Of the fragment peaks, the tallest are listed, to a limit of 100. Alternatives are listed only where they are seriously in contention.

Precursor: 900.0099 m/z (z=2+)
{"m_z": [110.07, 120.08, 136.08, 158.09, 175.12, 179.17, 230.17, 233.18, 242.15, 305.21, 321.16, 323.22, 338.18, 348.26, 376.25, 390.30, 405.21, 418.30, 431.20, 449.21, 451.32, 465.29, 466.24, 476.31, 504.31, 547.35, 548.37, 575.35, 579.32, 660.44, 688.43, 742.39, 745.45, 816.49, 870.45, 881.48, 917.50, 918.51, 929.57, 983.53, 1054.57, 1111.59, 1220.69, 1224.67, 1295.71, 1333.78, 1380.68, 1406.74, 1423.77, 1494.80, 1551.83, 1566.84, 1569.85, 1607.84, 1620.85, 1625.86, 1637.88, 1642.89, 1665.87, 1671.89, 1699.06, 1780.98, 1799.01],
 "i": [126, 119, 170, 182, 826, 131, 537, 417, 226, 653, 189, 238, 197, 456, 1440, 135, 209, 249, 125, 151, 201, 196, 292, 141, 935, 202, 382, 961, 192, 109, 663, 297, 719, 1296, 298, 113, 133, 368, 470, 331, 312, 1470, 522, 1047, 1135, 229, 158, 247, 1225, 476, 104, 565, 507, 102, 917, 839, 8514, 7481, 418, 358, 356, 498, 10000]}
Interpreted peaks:
y1 +R: 175.12
y2 +Y: 338.18
y3 +Q: 466.24
y4 +I: 579.32
y5 +Y: 742.39
y6 +Q: 870.45
y7 +L: 983.53
y8 +A: 1054.57
y9 +G: 1111.59
y10 +L: 1224.67
y11 +A: 1295.71
y12 +Q: 1423.77
b1 +[+304.2071]-A: 376.25
b2 +Q: 504.31
b3 +A: 575.35
b4 +L: 688.43
b5 +G: 745.45
b6 +A: 816.49
b7 +L: 929.57
b9 +QY: 1220.69
b10 +I: 1333.78
y1-NH3: 158.09
y2-NH3: 321.16
y3-NH3: 449.21
y12-NH3: 1406.74
a1: 348.26
a2: 476.31
a3: 547.35
a4: 660.44
parent: 1799.01
int ALG: 242.15
int LQY: 405.21
immonium Y: 136.08
cleaved tag: 305.21
Rank 1: [+304.2071]-AQALGALQYIQYR
Probability: 0.99
Alternatives: -
Precursor mass error: -0.5 ppm; Intensity explained: 53%; Cleavages seen: 12 of 12; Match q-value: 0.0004; Protein match: Collagen alpha-1(XII) chain (COL12A1, A0A9F2NBY7); Taxon: Python bivittatus; Observed mass: 1798.005 Da

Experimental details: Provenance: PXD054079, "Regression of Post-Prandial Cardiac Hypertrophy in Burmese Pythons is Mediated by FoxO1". Source species: Python bivittatus. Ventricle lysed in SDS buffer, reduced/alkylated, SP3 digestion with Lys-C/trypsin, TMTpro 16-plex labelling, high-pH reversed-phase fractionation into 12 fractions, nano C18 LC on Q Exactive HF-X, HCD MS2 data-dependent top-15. Conditions of this sample: material: heart ventricle tissue; mixed: pooled feeding timepoints (TMT multiplex). Cleaved with trypsin. Analysis was carried out on Q Exactive HF-X. Multiply charged fragments may be listed at their singly charged m/z, since the data were charge-deconvoluted.